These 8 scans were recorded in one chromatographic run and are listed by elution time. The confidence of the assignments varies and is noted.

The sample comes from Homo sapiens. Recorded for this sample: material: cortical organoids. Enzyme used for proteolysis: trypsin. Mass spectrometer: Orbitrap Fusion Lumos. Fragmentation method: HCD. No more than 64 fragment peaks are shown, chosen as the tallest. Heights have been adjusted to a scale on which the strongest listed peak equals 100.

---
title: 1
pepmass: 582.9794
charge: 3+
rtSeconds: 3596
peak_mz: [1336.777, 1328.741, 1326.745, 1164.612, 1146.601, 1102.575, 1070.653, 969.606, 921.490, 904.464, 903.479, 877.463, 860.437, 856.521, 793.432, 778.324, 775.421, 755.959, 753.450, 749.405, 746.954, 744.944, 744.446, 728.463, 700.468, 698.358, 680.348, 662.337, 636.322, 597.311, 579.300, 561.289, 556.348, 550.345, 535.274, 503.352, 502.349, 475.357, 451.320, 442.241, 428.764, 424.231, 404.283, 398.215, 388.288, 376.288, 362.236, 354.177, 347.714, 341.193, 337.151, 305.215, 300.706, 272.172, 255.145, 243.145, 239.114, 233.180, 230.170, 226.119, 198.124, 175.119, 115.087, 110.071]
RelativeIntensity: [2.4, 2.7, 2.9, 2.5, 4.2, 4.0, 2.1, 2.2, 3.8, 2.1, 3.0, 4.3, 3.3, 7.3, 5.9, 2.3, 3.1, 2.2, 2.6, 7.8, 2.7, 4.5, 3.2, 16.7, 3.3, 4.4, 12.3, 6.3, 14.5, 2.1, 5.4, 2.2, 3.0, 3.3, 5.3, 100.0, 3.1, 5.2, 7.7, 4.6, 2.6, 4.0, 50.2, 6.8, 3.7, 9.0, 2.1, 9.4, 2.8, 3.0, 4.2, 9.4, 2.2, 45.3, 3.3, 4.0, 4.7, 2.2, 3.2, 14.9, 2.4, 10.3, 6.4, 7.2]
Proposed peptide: (tmtpro)-VVPQQITHTS(ph)PR
Conf.: secure
Formula: C67[13C]7H125N20[15N]2O24P
Theoretical neutral mass: 1745.9150 Da
Share of listed intensity explained: 70%
Protein's organism: Homo sapiens
Order not fixed by the main ion series: P3-Q4, H8-S10
Ions assigned: y_1 (175.119) | y_2 (272.172) | y_6 (778.324) | b_1 (404.283) | b_2 (503.352) | b_4 (728.463) | b_5 (856.521) | b_6 (969.606) | b_7 (1070.653) | y_2-NH3 (255.145) | y_3-H3PO4 (341.193) | y_4-H3PO4 (442.241) | y_5-H3PO4 (579.300) | y_6-H3PO4 (680.348) | y_7-H3PO4 (793.432) | y_8-H3PO4 (921.490) | y_10-H3PO4 (1146.601) | a_1 (376.288) | a_2 (475.357) | a_4 (700.468) | internal PQ-CO (198.124) | internal PQ (226.119) | internal TH (239.114) | internal PQQ (354.177) | imm H (110.071) | tag ion (305.215)

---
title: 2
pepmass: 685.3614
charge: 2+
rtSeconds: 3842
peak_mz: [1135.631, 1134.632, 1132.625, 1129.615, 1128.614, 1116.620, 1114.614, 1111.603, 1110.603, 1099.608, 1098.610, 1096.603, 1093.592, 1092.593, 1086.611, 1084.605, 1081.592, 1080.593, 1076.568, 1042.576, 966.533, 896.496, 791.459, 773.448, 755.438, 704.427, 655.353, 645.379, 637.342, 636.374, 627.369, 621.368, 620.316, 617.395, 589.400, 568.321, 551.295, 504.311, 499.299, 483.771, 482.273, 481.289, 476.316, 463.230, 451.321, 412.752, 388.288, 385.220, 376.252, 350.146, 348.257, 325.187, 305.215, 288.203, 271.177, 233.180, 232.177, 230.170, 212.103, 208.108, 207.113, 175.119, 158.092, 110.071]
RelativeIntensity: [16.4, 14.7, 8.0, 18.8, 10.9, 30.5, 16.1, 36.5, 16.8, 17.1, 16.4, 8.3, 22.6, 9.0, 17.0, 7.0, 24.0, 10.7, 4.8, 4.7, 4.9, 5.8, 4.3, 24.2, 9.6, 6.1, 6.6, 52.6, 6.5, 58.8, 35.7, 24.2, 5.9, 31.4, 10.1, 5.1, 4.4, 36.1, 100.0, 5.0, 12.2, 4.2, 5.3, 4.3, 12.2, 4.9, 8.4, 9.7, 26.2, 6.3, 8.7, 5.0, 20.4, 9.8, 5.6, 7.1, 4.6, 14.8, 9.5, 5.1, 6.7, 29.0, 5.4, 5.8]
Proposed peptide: (tmtpro)-AQISS(ph)PNLR
Conf.: secure
Formula: C49[13C]7H98N15[15N]2O20P
Theoretical neutral mass: 1368.7087 Da
Share of listed intensity explained: 44%
Protein's organism: Homo sapiens
Order not fixed by the main ion series: P6-N7
Ions assigned: y_1 (175.119) | y_2 (288.203) | y_4 (499.299) | b_1 (376.252) | b_2 (504.311) | b_3 (617.395) | b_4 (704.427) | y_1-NH3 (158.092) | y_2-NH3 (271.177) | y_3-NH3 (385.220) | y_4-H2O (481.289) | y_4-NH3 (482.273) | y_5-H3PO4 (568.321) | y_6-H3PO4 (655.353) | y_8-H3PO4 (896.496) | b_5-H3PO4 (773.448) | a_1 (348.257) | a_2 (476.316) | a_3 (589.400) | precursor-H3PO4++ (636.374) | internal PN (212.103) | internal PNL (325.187) | tag ion (305.215)

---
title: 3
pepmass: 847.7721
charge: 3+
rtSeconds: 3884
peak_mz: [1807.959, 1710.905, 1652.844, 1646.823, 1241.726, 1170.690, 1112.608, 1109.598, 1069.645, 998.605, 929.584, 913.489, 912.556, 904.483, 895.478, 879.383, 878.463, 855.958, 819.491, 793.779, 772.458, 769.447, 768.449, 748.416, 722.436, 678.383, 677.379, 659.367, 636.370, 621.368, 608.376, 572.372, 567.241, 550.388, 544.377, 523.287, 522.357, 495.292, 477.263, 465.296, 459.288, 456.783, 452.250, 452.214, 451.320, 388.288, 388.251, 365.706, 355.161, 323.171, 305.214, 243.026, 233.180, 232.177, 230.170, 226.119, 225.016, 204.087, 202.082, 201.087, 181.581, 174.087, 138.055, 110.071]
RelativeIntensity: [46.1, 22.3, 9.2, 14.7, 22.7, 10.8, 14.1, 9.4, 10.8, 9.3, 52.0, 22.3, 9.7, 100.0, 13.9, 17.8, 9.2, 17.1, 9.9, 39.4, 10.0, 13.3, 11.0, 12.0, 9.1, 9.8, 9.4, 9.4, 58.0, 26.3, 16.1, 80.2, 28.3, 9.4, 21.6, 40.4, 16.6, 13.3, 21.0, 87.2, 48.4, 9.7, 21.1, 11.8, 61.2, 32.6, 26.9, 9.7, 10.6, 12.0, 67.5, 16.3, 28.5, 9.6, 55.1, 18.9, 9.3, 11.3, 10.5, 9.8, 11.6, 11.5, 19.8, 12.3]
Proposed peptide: (tmtpro)-M(ox)ALPPQEDATAS(ph)PPRQK(tmtpro)
Conf.: secure
Formula: C94[13C]14H180N25[15N]4O36PS
Theoretical neutral mass: 2540.2955 Da
Share of listed intensity explained: 61%
Protein's organism: Homo sapiens
Order not fixed by the main ion series: P4-S12, P13-Q16
Ions assigned: y_1 (451.320) | y_5 (929.584) | y_5++ (465.296) | b_1 (452.250) | b_2 (523.287) | b_3 (636.370) | y_5-NH3 (912.556) | y_5-NH3++ (456.783) | y_6-H3PO4 (998.605) | y_7-H3PO4 (1069.645) | y_8-H3PO4 (1170.690) | y_9-H3PO4 (1241.726) | y_9-H3PO4++ (621.368) | y_13-H3PO4 (1710.905) | y_13-H3PO4++ (855.958) | y_14-H3PO4 (1807.959) | y_14-H3PO4++ (904.483) | b_2-CH4SO (459.288) | b_3-CH4SO (572.372) | a_2 (495.292) | a_3 (608.376) | internal PQ (226.119) | internal PPQ (323.171) | internal PQE (355.161) | internal PPQE (452.214) | internal PPQED (567.241) | tag ion (305.214)

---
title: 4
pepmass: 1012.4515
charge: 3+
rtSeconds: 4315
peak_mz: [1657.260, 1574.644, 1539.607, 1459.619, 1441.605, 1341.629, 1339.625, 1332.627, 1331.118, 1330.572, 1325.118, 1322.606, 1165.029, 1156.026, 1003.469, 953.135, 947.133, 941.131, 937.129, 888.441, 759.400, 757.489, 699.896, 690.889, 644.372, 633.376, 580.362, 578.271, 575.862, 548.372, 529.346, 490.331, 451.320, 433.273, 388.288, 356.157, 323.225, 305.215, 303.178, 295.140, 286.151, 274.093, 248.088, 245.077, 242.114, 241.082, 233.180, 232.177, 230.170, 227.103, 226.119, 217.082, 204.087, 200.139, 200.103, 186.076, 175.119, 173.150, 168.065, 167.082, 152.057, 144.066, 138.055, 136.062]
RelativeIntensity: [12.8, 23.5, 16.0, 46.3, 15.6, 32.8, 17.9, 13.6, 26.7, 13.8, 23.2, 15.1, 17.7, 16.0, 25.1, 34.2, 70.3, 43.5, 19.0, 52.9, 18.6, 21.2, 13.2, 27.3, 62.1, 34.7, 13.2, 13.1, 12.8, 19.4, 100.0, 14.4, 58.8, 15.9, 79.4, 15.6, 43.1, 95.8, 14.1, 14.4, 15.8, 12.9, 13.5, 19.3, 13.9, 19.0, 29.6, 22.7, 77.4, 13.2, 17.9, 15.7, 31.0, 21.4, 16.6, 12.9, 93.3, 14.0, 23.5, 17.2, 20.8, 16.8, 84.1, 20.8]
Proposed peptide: (tmtpro)-RK(tmtpro)TSS(ph)DDES(ph)EEDEDDLLQR
Conf.: favoured
Not ruled out: (tmtpro)-RK(tmtpro)TS(ph)SDDES(ph)EEDEDDLLQR - outside chance; (tmtpro)-RK(tmtpro)T(ph)SSDDES(ph)EEDEDDLLQR - outside chance
Protein's organism: Homo sapiens
Ions assigned (first sequence): y_1 (175.119) | y_2 (303.178) | y_4 (529.346) | y_5 (644.372) | y_6 (759.400) | y_7 (888.441) | y_8 (1003.469) | y_2-NH3 (286.151) | y_11-H3PO4 (1330.572) | y_12-H3PO4 (1459.619) | y_13-H3PO4 (1574.644) | b_5-H3PO4++ (575.862) | b_6-H3PO4++ (633.376) | b_7-H3PO4++ (690.889) | tag ion (305.215)

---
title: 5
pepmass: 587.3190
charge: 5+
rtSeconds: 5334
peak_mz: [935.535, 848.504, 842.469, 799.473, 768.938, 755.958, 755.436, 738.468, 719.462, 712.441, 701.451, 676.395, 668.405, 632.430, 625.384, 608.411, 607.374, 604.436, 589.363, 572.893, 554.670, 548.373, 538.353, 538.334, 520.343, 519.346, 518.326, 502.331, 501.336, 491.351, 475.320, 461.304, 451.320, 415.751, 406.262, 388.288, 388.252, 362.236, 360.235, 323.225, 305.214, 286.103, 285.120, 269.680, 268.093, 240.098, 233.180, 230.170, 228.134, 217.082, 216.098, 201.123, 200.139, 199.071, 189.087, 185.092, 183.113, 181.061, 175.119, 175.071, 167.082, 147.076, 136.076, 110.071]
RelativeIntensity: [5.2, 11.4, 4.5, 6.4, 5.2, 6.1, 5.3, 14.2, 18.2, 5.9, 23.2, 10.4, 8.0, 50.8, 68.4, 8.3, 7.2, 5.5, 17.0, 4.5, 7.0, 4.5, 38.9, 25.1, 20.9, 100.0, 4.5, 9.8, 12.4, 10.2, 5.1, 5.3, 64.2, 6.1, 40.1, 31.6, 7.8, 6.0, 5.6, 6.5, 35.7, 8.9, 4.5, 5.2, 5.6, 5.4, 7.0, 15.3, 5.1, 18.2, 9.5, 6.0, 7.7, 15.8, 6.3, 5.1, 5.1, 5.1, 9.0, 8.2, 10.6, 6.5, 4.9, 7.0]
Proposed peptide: (tmtpro)-TLLSESSSQSSK(tmtpro)S(ph)PSLSSK(tmtpro)
Conf.: favoured
Not ruled out: (tmtpro)-TLLSESSSQSSK(tmtpro)SPS(ph)LSSK(tmtpro) - outside chance
Protein's organism: Homo sapiens
Ions assigned (first sequence): y_1 (451.320) | y_2 (538.353) | y_2++ (269.680) | y_3 (625.384) | y_4 (738.468) | b_1 (406.262) | b_2 (519.346) | b_3 (632.430) | b_4 (719.462) | b_5 (848.504) | b_6 (935.535) | y_2-H2O (520.343) | y_3-H2O (607.374) | y_8-H3PO4++ (712.441) | y_9-H3PO4++ (755.958) | y_10-H3PO4++ (799.473) | b_2-H2O (501.336) | b_4-H2O (701.451) | a_2 (491.351) | a_3 (604.436) | internal SS-CO (147.076) | internal PS-H2O (167.082) | internal SS (175.071) | internal LS-H2O (183.113) | internal PS (185.092) | internal SE-CO (189.087) | internal SE-H2O (199.071) | internal LS (201.123) | internal SQ (216.098) | internal SE (217.082) | tag ion (305.214)

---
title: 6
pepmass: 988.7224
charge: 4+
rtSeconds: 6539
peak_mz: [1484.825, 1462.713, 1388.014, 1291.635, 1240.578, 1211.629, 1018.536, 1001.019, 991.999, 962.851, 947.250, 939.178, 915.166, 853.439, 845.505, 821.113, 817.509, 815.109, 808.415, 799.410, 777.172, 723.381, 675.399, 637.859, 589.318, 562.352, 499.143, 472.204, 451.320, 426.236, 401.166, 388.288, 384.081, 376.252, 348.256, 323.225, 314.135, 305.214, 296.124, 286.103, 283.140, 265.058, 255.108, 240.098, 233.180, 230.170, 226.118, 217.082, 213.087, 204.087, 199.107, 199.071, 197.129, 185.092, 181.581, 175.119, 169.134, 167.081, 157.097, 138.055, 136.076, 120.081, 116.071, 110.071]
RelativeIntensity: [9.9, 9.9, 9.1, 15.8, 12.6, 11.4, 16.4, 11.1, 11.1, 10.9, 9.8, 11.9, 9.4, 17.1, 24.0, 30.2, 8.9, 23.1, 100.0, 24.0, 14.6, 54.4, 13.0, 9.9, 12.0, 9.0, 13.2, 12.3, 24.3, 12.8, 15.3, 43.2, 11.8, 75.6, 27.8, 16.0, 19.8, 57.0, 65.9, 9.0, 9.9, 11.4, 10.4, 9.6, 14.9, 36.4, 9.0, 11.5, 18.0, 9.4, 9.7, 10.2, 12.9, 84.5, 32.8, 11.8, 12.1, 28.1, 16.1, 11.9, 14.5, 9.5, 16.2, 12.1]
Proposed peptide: (tmtpro)-APTTVEDRVGDST(ph)PVSEK(tmtpro)PVSAAVDANASES(ph)P
Conf.: favoured
Not ruled out: (tmtpro)-APTTVEDRVGDS(ph)TPVSEK(tmtpro)PVSAAVDANASES(ph)P - outside chance
Protein's organism: Homo sapiens
Ions assigned (first sequence): y_1 (116.071) | y_4 (499.143) | b_1 (376.252) | b_4 (675.399) | b_7 (1018.536) | b_11++ (723.381) | b_18+++ (853.439) | y_2-H3PO4 (185.092) | y_2-H2O (265.058) | y_3-H3PO4 (314.135) | y_4-H3PO4 (401.166) | y_5-H3PO4 (472.204) | b_13-H3PO4++ (808.415) | a_1 (348.256) | internal DST(ph) (384.081) | internal PVSAA (426.236) | internal PVSEK(tmtpro) (845.505) | tag ion (305.214)

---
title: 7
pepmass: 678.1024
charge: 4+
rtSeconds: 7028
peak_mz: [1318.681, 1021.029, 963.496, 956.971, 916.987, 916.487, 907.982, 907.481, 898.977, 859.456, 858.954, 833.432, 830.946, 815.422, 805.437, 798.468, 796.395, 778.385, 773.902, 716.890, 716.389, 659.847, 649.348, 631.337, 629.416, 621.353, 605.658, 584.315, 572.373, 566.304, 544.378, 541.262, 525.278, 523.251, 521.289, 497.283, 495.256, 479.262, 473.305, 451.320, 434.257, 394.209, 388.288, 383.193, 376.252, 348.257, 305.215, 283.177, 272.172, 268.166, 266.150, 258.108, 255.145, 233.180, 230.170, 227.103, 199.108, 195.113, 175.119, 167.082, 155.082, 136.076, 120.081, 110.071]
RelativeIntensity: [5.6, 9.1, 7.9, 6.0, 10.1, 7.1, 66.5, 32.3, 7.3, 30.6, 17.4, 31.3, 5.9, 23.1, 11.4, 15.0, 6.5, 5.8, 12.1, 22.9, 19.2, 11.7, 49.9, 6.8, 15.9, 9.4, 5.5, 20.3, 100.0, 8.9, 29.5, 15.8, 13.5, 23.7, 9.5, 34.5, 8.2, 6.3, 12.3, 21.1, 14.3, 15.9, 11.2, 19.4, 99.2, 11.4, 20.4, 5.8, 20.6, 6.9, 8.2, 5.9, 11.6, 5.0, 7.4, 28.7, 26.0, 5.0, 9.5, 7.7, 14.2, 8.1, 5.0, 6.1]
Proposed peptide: (tmtpro)-APVPEPGLDLSLS(ph)PRPDSPQPR
Conf.: favoured
Not ruled out: (tmtpro)-APVPEPGLDLS(ph)LSPRPDSPQPR - outside chance
Protein's organism: Homo sapiens
Ions assigned (first sequence): y_1 (175.119) | y_2 (272.172) | y_4 (497.283) | y_5 (584.315) | y_7 (796.395) | y_9++ (525.278) | b_1 (376.252) | b_2 (473.305) | b_3 (572.373) | b_5 (798.468) | y_2-NH3 (255.145) | y_5-H2O (566.304) | y_7-H2O (778.385) | y_12-H3PO4 (1318.681) | y_12-H3PO4++ (659.847) | y_13-H3PO4++ (716.389) | y_14-H3PO4++ (773.902) | y_16-H3PO4++ (858.954) | y_17-H3PO4++ (907.481) | a_1 (348.257) | a_3 (544.378) | internal PG (155.082) | internal PE-CO (199.108) | internal PE (227.103) | internal PGL (268.166) | internal PGLD (383.193) | tag ion (305.215) | y_13-H3PO4++ isotope (716.890) | y_16-H3PO4++ isotope (859.456) | y_17-H3PO4++ isotope (907.982)

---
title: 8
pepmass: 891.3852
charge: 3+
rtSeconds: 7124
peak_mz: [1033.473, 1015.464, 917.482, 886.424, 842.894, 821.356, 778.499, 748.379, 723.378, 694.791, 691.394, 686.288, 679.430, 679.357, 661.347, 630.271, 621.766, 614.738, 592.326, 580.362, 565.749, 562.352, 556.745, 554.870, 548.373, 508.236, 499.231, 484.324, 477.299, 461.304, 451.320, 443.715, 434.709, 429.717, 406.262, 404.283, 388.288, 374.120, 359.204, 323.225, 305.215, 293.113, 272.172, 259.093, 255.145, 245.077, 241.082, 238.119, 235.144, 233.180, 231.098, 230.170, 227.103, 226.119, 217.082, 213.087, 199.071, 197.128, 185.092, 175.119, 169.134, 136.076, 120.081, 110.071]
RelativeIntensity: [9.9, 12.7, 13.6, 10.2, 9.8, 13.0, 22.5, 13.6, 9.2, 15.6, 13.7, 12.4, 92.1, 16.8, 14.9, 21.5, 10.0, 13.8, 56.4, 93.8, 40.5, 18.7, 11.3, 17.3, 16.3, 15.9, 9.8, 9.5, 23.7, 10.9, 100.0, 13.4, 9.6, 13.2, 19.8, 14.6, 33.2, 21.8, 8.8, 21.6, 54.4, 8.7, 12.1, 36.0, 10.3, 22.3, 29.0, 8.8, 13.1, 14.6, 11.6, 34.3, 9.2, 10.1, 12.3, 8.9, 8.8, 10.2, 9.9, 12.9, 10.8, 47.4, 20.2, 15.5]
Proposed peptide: (tmtpro)-TADSS(ph)S(ph)SEDEEEYVVEK(tmtpro)
Conf.: outside chance
Not ruled out: (tmtpro)-TADSS(ph)SS(ph)EDEEEYVVEK(tmtpro) - outside chance; (tmtpro)-TADSSS(ph)S(ph)EDEEEYVVEK(tmtpro) - outside chance; (tmtpro)-TADSS(ph)SSEDEEEY(ph)VVEK(tmtpro) - outside chance
Protein's organism: Homo sapiens
Ions assigned (first sequence): y_1 (451.320) | y_2 (580.362) | y_3 (679.430) | y_4 (778.499) | b_1 (406.262) | b_2 (477.299) | b_3 (592.326) | b_4 (679.357) | y_2-H2O (562.352) | b_4-H2O (661.347) | b_5-H3PO4 (748.379) | internal EDE (374.120) | imm Y (136.076) | tag ion (305.215)